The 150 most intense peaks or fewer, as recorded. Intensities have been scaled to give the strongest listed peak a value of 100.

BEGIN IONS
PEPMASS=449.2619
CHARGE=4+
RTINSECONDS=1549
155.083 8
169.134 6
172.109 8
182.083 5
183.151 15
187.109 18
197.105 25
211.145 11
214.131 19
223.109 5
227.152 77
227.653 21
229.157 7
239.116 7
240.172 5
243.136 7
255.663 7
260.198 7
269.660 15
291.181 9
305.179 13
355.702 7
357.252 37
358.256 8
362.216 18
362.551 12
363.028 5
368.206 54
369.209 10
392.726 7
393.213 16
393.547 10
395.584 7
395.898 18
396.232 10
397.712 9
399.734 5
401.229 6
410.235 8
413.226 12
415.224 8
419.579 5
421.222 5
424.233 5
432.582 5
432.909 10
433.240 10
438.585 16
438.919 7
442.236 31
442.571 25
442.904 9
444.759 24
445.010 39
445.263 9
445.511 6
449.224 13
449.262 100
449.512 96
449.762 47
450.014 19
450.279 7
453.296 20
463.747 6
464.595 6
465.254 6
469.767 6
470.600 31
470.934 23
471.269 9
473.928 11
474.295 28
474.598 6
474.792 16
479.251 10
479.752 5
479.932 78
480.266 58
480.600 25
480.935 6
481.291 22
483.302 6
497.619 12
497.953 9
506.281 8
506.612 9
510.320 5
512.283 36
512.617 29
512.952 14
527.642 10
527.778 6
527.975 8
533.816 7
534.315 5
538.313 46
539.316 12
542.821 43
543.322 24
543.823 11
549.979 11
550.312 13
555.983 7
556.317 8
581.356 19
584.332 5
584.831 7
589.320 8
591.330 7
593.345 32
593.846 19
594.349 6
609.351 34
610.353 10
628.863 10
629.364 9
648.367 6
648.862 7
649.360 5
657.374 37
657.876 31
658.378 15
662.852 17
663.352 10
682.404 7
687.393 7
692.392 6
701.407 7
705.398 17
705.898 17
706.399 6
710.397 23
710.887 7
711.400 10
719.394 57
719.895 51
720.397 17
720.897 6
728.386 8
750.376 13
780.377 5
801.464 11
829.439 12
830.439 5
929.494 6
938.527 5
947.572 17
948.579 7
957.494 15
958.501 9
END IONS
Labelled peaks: {"155.083": "internal PG", "183.151": "internal IP-CO", "197.105": "b2-NH3", "211.145": "internal IP", "214.131": "b2", "239.116": "internal TH", "260.198": "y2", "269.660": "b6^2", "305.179": "b7^2", "355.702": "b8^2", "357.252": "y3", "358.256": "y3 M+1", "362.216": "y9^3", "362.551": "y9^3 M+1", "368.206": "b4", "369.209": "b4 M+1", "393.213": "b12^3", "393.547": "b12^3 M+1", "395.898": "y10^3", "396.232": "y10^3 M+1", "415.224": "b9-H2O^2", "419.579": "y11^3", "424.233": "b9^2", "438.585": "y12^3", "438.919": "y12^3 M+1", "442.236": "b13^3", "442.571": "b13^3 M+1", "442.904": "b13^3 M+2", "444.759": "prec-H2O^4", "445.010": "prec-NH3^4", "445.263": "prec-NH3^4 M+1", "445.511": "prec-NH3^4 M+2", "449.262": "prec^4", "449.512": "prec^4 M+1", "449.762": "prec^4 M+2", "450.014": "prec^4 M+3", "453.296": "a5", "474.295": "y8^2", "474.792": "y8^2 M+1", "479.932": "b14^3", "480.266": "b14^3 M+1", "480.600": "b14^3 M+2", "480.935": "b14^3 M+3", "481.291": "b5", "510.320": "a6", "512.283": "b15^3", "512.617": "b15^3 M+1", "512.952": "b15^3 M+2", "527.642": "y15^3", "527.975": "y15^3 M+1", "533.816": "y9-H2O^2", "534.315": "y9-H2O^2 M+1", "538.313": "b6", "539.316": "b6 M+1", "542.821": "y9^2", "543.322": "y9^2 M+1", "543.823": "y9^2 M+2", "549.979": "b16^3", "550.312": "b16^3 M+1", "581.356": "a7", "584.831": "y10-NH3^2", "589.320": "b12^2", "593.345": "y10^2", "593.846": "y10^2 M+1", "594.349": "y10^2 M+2", "609.351": "b7", "610.353": "b7 M+1", "628.863": "y11^2", "629.364": "y11^2 M+1", "648.367": "y12-H2O^2", "648.862": "y12-NH3^2", "649.360": "y12-NH3^2 M+1", "657.374": "y12^2", "657.876": "y12^2 M+1", "658.378": "y12^2 M+2", "662.852": "b13^2", "663.352": "b13^2 M+1", "682.404": "a8", "692.392": "b8-H2O", "705.398": "y13-NH3^2", "705.898": "y13-NH3^2 M+1", "706.399": "y13-NH3^2 M+2", "710.397": "b8", "710.887": "b14-NH3^2", "711.400": "b8 M+1", "719.394": "b14^2", "719.895": "b14^2 M+1", "720.397": "b14^2 M+2", "720.897": "b14^2 M+3", "947.572": "y8", "948.579": "y8 M+1"}
Proposed peptide: GRPGIGATHSSRFIPLK (0.99)
Chemical formula: C80H132N26O21; Theoretical neutral mass: 1793.0060 Da; Explained intensity: 76%; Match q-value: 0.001; Protein match: Small ribosomal subunit protein uS19 (RPS15, P62841); Location: 129-145; Protein's organism: Homo sapiens; Order not shown by the fragments: G1-R2, P3-G4, S10-R12

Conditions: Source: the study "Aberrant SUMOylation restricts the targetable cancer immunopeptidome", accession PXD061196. This one is from Homo sapiens. Conditions of this sample: strain: Karpas-1106P; material: cells (cell line); health: primary mediastinal large B-cell lymphoma; extract: HLA class-I bound peptides (W6/32 immunopurification). Keep in mind that nobody digested this sample with a protease before measuring it. Fragmentation was carried out by HCD, with Q Exactive as the instrument.